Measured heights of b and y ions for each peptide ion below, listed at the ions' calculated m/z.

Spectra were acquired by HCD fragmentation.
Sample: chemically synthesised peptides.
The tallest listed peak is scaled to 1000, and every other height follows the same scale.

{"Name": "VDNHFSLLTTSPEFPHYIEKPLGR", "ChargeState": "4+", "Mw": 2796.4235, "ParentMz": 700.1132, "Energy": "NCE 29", "MZ": [1356.742, 1209.674, 1112.621, 1027.521, 993.028, 975.562, 936.486, 926.473, 885.962, 835.438, 813.389, 812.499, 791.922, 743.396, 700.049, 699.415, 678.875, 624.660, 613.273, 608.297, 605.341, 570.372, 564.788, 557.295, 556.814, 528.284, 514.264, 488.285, 466.204, 463.740, 442.277, 345.224, 215.103], "intensity": [20, 130, 20, 50, 20, 70, 170, 200, 220, 310, 250, 70, 1000, 110, 120, 100, 240, 10, 50, 20, 310, 70, 10, 140, 110, 340, 60, 10, 50, 30, 110, 10, 10], "ann": ["y11", "y10", "y9", "b9", "y17^2", "y8", "y16^2", "b8", "y15^2", "y14^2", "b7", "y7", "y13^2", "y12^2", "y18^3", "y6", "y11^2", "y16^3", "b5", "b16^3", "y10^2", "y5", "b10^2", "y14^3", "y9^2", "y13^3", "b9^2", "y8^2", "b4", "b8^2", "y4", "y3", "b2"]}

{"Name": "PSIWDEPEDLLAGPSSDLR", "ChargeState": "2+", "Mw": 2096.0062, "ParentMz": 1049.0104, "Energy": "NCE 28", "MZ": [1809.818, 1799.845, 1613.765, 1498.738, 1423.674, 1369.696, 1366.652, 1295.615, 1272.643, 1182.531, 1143.600, 1069.447, 1028.573, 1000.484, 956.968, 954.420, 915.489, 900.426, 825.378, 802.405, 749.873, 731.368, 728.325, 685.352, 674.347, 599.282, 577.294, 490.262, 484.255, 403.230, 298.176, 288.203, 185.092, 175.119], "intensity": [20, 80, 170, 200, 30, 1000, 110, 110, 50, 100, 80, 130, 190, 10, 40, 50, 270, 80, 20, 530, 20, 710, 410, 50, 220, 380, 20, 30, 140, 30, 240, 280, 140, 50], "ann": ["b17", "y16", "y15", "y14", "b13", "y13", "b12", "b11", "y12", "b10", "y11", "b9", "y10", "y18^2", "y17^2", "b8", "y9", "y16^2", "b7", "y8", "y14^2", "y7", "b6", "y13^2", "y6", "b5", "y5", "y4", "b4", "y3", "b3", "y2", "b2", "y1"]}

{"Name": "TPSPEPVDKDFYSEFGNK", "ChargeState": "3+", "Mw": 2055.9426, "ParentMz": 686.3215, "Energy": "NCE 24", "MZ": [1106.479, 991.452, 978.455, 929.928, 886.412, 844.384, 837.886, 823.383, 773.365, 708.356, 681.320, 675.304, 617.791, 607.290, 594.288, 533.756, 512.235, 465.246, 318.177, 286.140, 199.108], "intensity": [118, 118, 59, 765, 1000, 235, 59, 118, 765, 59, 529, 118, 118, 118, 59, 177, 118, 118, 59, 294, 529], "ann": ["y9", "y8", "y17^2", "y16^2", "y15^2", "y7", "y14^2", "b8", "y13^2", "b7", "y6", "y11^2", "y10^2", "b11^2", "y5", "b10^2", "b5", "y4", "y3", "b3", "b2"]}

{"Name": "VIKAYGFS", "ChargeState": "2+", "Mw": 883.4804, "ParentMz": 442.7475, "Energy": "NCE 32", "MZ": [785.419, 779.445, 672.335, 632.377, 575.355, 544.240, 473.203, 412.292, 341.255, 310.140, 253.118, 213.160, 106.050], "intensity": [300, 60, 1000, 240, 30, 50, 110, 80, 20, 30, 250, 180, 920], "ann": ["y7", "b7", "y6", "b6", "b5", "y5", "y4", "b4", "b3", "y3", "y2", "b2", "y1"]}

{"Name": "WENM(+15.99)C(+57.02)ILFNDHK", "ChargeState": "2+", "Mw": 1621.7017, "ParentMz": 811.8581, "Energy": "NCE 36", "MZ": [1046.509, 886.478, 773.394, 660.310, 577.208, 513.242, 430.172, 399.199, 387.201, 316.129, 284.172, 147.113], "intensity": [370, 290, 890, 840, 50, 410, 240, 210, 150, 340, 1000, 180], "ann": ["y8", "y7", "y6", "y5", "b4", "y4", "b3", "y3", "y6^2", "b2", "y2", "y1"]}

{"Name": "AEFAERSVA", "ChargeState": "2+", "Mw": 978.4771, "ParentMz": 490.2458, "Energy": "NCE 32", "MZ": [908.447, 890.437, 791.368, 779.405, 704.336, 632.336, 561.299, 432.257, 390.206, 348.155, 201.087, 189.123], "intensity": [40, 60, 80, 1000, 20, 590, 260, 80, 40, 60, 420, 20], "ann": ["y8", "b8", "b7", "y7", "b6", "y6", "y5", "y4", "y7^2", "b3", "b2", "y2"]}

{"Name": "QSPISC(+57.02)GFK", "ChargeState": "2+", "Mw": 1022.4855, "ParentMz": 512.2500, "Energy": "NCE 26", "MZ": [895.434, 808.402, 711.349, 598.265, 511.233, 448.221, 404.705, 351.203, 294.181, 216.098, 147.113], "intensity": [70, 1000, 150, 640, 110, 20, 970, 70, 30, 240, 80], "ann": ["y8", "y7", "y6", "y5", "y4", "y8^2", "y7^2", "y3", "y2", "b2", "y1"]}

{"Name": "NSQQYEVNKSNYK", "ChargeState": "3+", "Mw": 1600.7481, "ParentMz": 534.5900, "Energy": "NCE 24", "MZ": [1144.563, 753.389, 744.360, 700.844, 636.815, 572.785, 511.251, 491.254, 426.732, 377.198, 330.141, 202.082, 147.113], "intensity": [104, 83, 833, 1000, 979, 688, 83, 167, 125, 104, 83, 396, 146], "ann": ["y9", "y6", "y12^2", "y11^2", "y10^2", "y9^2", "y4", "y8^2", "y7^2", "y6^2", "b3", "b2", "y1"]}

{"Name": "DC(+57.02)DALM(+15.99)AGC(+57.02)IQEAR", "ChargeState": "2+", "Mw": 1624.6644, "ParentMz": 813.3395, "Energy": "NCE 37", "MZ": [1350.614, 1235.587, 1164.550, 1051.466, 904.431, 833.393, 776.372, 722.248, 616.341, 575.213, 503.257, 462.129, 391.092, 375.199, 276.065, 246.156, 175.119], "intensity": [10, 20, 50, 150, 730, 610, 130, 20, 130, 90, 230, 400, 1000, 170, 470, 430, 280], "ann": ["y12", "y11", "y10", "y9", "y8", "y7", "y6", "b6", "y5", "b5", "y4", "b4", "b3", "y3", "b2", "y2", "y1"]}

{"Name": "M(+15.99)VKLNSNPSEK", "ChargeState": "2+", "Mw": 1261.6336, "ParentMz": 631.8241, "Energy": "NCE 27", "MZ": [1116.535, 1115.605, 1016.537, 987.493, 888.442, 803.408, 775.358, 689.365, 661.315, 602.333, 574.283, 558.306, 508.772, 494.250, 488.290, 460.240, 450.734, 444.725, 402.208, 375.206, 363.187, 276.155, 247.111, 147.113], "intensity": [190, 30, 690, 110, 1000, 390, 620, 20, 250, 30, 80, 90, 770, 20, 230, 580, 40, 90, 70, 150, 80, 170, 440, 250], "ann": ["b10", "y10", "y9", "b9", "y8", "b7", "y7", "b6", "y6", "b5", "y5", "y10^2", "y9^2", "b9^2", "b4", "y4", "b8^2", "y8^2", "b7^2", "b3", "y3", "y2", "b2", "y1"]}